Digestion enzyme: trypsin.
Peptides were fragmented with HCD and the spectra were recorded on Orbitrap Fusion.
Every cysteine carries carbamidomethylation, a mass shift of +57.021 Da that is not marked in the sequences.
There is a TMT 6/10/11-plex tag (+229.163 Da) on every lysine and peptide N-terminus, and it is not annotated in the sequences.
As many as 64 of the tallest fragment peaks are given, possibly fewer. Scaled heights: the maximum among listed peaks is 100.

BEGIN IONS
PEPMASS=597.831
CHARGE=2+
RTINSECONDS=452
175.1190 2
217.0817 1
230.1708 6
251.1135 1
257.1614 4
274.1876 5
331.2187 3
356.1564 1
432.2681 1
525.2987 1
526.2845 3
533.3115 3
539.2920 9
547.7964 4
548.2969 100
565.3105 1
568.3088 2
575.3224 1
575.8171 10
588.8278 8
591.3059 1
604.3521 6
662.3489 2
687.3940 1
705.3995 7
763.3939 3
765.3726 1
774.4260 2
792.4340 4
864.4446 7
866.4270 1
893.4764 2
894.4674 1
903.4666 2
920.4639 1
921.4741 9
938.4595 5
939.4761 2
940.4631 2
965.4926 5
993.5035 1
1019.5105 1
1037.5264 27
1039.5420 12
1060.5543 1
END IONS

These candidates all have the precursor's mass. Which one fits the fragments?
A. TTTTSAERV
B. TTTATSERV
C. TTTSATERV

B fits best. b and y ions with a match: 10 for A, 13 for B and 11 for C.

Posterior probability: 99%
Interpreted peaks:
  274.1876 y2
  591.3059 y5
  662.3489 y6
  763.3939 y7
  864.4446 y8
  331.2187 b1
  432.2681 b2
  533.3115 b3
  604.3521 b4
  705.3995 b5
  792.4340 b6
  921.4741 b7
  539.2920 b8 2+
  257.1614 y2-NH3
  687.3940 b5-H2O
  774.4260 b6-H2O
  903.4666 b7-H2O
  1060.5543 b8-NH3
  893.4764 a7
  588.8278 parent-H2O 2+
  230.1708 tag ion